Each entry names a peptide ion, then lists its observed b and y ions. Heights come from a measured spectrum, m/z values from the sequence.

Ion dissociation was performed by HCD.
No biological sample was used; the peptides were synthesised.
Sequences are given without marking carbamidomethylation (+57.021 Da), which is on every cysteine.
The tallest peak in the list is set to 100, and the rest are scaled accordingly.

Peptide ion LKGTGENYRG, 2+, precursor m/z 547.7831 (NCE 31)
242.19 21 b2
299.21 3 b3
395.20 1 y3
400.26 1 b4
491.24 62 y9++
509.25 4 y4
510.27 2 b9++
638.29 2 y5
695.31 12 y6
796.36 9 y7
853.38 100 y8
981.47 2 y9

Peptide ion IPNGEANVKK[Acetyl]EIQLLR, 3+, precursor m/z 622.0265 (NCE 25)
211.14 13 b2
325.19 4 b3
471.29 9 y7++
529.35 9 y4
535.34 9 y8++
547.30 9 b10++
611.82 9 b11++
641.90 4 y10++
642.43 4 y5
668.37 4 b12++
677.41 13 y11++
741.94 9 y12++
770.45 35 y13++
771.47 17 y6
795.40 9 b8
827.47 100 y14++
875.99 100 y15++
941.58 17 y7

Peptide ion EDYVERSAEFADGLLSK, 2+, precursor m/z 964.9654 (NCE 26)
234.14 50 y2
347.23 25 y3
517.33 75 y5
735.31 25 b13++
842.93 100 y15++
1412.60 50 b12

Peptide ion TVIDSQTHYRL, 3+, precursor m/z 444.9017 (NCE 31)
132.10 36 y1
201.12 68 b2
288.20 18 y2
345.19 11 y5++
451.27 41 y3
452.74 52 y7++
510.25 100 y8++
566.79 54 y9++
588.33 57 y4
689.37 81 y5
817.43 21 y6
904.46 66 y7
1019.49 65 y8